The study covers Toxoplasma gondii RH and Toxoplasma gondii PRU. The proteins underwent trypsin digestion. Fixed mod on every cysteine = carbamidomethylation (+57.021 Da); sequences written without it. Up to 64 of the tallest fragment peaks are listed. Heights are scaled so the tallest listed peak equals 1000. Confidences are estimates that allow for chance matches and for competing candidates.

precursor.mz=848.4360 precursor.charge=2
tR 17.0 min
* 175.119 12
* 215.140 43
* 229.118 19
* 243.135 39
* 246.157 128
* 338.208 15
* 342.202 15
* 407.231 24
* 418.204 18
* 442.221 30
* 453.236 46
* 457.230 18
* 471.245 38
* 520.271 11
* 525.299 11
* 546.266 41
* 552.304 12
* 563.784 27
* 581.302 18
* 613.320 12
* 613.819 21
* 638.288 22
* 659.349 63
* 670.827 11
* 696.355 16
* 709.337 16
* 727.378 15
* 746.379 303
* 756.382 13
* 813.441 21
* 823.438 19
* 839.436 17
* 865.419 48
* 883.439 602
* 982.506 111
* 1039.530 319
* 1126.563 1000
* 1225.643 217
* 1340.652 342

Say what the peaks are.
{"175.119": "y1", "246.157": "y2", "418.204": "y4", "546.266": "y5", "659.349": "y6", "746.379": "y7", "883.439": "y8", "442.221": "y8²⁺", "982.506": "y9", "1039.530": "y10", "520.271": "y10²⁺", "1126.563": "y11", "563.784": "y11²⁺", "1225.643": "y12", "613.320": "y12²⁺", "1340.652": "y13", "670.827": "y13²⁺", "727.378": "y14²⁺", "243.135": "b2", "471.245": "b4", "813.441": "b8", "865.419": "y8-H2O", "338.208": "b3-H2O", "453.236": "b4-H2O", "552.304": "b5-H2O", "696.355": "b7-H2O", "215.140": "a2", "839.436": "precursor-H2O²⁺", "229.118": "int LD", "342.202": "int LLD"}

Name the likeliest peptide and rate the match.
1. ELLDVSGVHSIQGDAR	almost certain, 99%

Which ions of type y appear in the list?
y1, y2, y4, y5, y6, y7, y8, y9, y10, y11, y12, y13 and y14.

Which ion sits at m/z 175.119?
The peak at m/z 175.119 is assigned to y1, which represents the last residue (R), charge 1+.

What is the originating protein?
Uncharacterized protein (BN1205_062960, V4ZEN8, Toxoplasma gondii), residues 1002 to 1017.

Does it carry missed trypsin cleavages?
None.